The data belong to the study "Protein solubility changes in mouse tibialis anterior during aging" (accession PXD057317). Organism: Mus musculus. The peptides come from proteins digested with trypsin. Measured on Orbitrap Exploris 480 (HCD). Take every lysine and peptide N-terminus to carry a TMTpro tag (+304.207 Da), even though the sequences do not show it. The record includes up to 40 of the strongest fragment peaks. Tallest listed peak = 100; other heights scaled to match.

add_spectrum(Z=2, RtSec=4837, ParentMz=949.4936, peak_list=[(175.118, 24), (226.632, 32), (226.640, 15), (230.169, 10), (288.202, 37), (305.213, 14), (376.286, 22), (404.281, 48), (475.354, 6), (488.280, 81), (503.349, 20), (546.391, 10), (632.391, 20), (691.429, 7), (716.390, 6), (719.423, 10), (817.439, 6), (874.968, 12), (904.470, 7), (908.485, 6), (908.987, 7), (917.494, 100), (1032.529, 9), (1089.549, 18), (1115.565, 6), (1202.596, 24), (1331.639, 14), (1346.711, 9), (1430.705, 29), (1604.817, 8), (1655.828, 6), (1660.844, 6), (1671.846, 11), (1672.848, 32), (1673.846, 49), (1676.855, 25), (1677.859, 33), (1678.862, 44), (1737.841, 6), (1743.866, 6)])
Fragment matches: y(1) +R = 175.118, y(2) +I = 288.202, y(4) +AE = 488.280, y(6) +LD = 716.390, y(7) +T = 817.439, y(8) +S = 904.470, y(9) +Q = 1032.529, b(1) +V = 404.281, b(2) +V = 503.349, b(3) +E = 632.391, b(4) +S = 719.423, y(10)-CH4SO = 1115.565, y(11)-CH4SO = 1202.596, y(12)-CH4SO = 1331.639, y(13)-CH4SO = 1430.705, b(10)-CH4SO = 1346.711, a(1) = 376.286, a(2) = 475.354, a(4) = 691.429, p-CH4SO++ = 917.494, whole tag = 305.213
Peptide candidates:
#1 VVESM[Oxidation]QSTLDAEIR	0.99
Modifications: oxidation on M5; Formula: C73[13C]7H137N19[15N]2O29S; Monoisotopic mass: 1896.9787 Da; Precursor mass error: -3.2 ppm; Share of listed intensity explained: 60%; Bonds covered: 11 of 13; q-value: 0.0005; Residues whose order the peaks leave open: L9-D10, A11-E12